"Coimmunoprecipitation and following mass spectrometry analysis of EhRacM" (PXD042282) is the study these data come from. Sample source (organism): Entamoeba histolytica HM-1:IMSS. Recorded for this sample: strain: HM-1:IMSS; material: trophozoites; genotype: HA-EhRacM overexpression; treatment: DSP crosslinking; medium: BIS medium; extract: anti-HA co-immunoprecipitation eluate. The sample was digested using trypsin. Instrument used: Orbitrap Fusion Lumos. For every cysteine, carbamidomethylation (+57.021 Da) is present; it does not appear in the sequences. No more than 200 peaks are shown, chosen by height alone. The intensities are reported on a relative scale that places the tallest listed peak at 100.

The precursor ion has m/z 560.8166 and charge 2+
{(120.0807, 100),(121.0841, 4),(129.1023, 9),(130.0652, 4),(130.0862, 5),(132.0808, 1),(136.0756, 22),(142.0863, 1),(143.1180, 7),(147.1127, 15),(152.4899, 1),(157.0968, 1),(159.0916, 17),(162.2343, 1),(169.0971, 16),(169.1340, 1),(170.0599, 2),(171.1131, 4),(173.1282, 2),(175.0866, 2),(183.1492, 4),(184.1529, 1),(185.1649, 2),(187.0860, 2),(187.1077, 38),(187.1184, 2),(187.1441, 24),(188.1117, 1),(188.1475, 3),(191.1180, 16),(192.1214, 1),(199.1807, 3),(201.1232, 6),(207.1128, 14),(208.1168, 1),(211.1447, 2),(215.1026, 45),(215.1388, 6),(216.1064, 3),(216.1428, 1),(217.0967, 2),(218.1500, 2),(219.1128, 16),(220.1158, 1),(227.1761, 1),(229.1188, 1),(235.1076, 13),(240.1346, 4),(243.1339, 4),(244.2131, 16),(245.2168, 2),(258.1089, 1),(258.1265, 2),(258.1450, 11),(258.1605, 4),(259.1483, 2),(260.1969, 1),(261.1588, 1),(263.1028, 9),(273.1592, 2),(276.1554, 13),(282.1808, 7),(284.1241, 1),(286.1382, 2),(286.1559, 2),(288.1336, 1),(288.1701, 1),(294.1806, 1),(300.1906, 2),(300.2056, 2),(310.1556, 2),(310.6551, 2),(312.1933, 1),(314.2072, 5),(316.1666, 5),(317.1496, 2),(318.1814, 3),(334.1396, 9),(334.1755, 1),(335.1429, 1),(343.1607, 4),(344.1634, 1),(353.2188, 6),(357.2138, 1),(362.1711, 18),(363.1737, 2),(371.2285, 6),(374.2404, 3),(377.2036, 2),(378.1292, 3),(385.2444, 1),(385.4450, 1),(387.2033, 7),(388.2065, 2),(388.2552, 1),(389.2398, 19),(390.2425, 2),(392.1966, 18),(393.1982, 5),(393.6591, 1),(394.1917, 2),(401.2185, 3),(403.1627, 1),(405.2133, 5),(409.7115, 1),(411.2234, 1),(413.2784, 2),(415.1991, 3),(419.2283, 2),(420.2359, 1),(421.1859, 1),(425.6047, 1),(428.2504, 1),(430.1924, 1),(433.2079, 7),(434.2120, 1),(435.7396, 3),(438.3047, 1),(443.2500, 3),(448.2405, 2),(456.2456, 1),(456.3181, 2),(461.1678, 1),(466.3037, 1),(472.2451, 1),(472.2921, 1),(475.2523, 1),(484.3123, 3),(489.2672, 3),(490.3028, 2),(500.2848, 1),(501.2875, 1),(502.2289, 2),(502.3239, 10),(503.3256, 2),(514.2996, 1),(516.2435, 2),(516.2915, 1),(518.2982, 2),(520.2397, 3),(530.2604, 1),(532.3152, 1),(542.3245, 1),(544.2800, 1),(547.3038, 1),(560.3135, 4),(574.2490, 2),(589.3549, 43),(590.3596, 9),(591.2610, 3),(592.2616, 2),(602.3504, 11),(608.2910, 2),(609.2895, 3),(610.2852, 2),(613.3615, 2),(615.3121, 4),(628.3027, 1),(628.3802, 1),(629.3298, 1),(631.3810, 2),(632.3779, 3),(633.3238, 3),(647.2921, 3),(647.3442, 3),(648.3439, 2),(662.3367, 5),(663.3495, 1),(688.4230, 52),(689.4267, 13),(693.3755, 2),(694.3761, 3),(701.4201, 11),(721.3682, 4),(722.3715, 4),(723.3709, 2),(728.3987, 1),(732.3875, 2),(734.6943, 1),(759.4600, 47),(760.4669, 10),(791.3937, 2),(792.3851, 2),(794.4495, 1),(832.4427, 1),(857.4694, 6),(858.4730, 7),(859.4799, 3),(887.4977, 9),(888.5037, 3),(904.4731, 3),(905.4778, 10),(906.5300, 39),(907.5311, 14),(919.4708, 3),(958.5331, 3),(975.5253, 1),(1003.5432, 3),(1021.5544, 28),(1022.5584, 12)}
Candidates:
* VDFAVSLLEK, probability 99%
Chemical formula: C52H85N11O16
Calculated mass: 1119.6176 Da
Matched intensity: 61%
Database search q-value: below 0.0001
Observed mass: 1119.619 Da
Annotation:
120.0807,immonium F
121.0841,immonium F isotope
129.1023,y1-H2O
130.0862,y1-NH3
143.1180,int AV-CO
147.1127,y1
171.1131,int AV
173.1282,int SL-CO
187.1077,a2
188.1117,a2 isotope
191.1180,int FA-CO
192.1214,int FA-CO isotope
199.1807,int LL-CO
201.1232,int SL
215.1026,b2
215.1388,int LE-CO
216.1064,b2 isotope
216.1428,int LE-CO isotope
219.1128,int FA
220.1158,int FA isotope
227.1761,int LL
243.1339,int LE
258.1450,y2-H2O
259.1483,y2-H2O isotope
263.1028,int DF
276.1554,y2
282.1808,int VSL-H2O
300.1906,int VSL
314.2072,int SLL
318.1814,int FAV
334.1396,int DFA
334.1755,a3
335.1429,int DFA isotope
362.1711,b3
363.1737,b3 isotope
371.2285,y3-H2O
389.2398,y3
390.2425,y3 isotope
405.2133,a4
413.2784,int VSLL
415.1991,b4-H2O
433.2079,b4
434.2120,b4 isotope
443.2500,int SLLE
484.3123,y4-H2O
502.3239,y4
503.3256,y4 isotope
589.3549,y5
590.3596,y5 isotope
688.4230,y6
689.4267,y6 isotope
732.3875,b7
759.4600,y7
760.4669,y7 isotope
906.5300,y8
907.5311,y8 isotope
1003.5432,y9-H2O
1021.5544,y9
1022.5584,y9 isotope
Probably co-isolated: YAWVLDNLK/2 at m/z 561.30, with b2 235.1076, y2 260.1969, y3 374.2404, b3 421.1859, y4 489.2672, y5 602.3504, y6 701.4201, y7 887.4977, y8 958.5331